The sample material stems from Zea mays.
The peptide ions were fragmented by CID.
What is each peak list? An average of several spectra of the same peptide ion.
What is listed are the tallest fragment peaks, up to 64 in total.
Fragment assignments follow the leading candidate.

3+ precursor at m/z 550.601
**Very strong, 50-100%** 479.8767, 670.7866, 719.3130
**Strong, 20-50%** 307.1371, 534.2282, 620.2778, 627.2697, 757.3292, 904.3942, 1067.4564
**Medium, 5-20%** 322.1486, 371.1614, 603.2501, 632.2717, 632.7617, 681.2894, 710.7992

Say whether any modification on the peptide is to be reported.
Yes. Modification entry: carbamidomethylation on C12.

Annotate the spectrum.
y2+ at 307.1371, y5+ at 620.2778, y6+ at 757.3292, y7+ at 904.3942, y8+ at 1067.4564, y8++ at 534.2282, y9++ at 627.2697, y10++ at 670.7866, y11++ at 719.3130, y11+++ at 479.8767, y5-NH3+ at 603.2501, y11-NH3++ at 710.7992, PSW internal at 371.1614, PSWYF internal at 681.2894

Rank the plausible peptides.
1. VLPSWYFHQNAC[Carbamidomethyl]K, high, 99%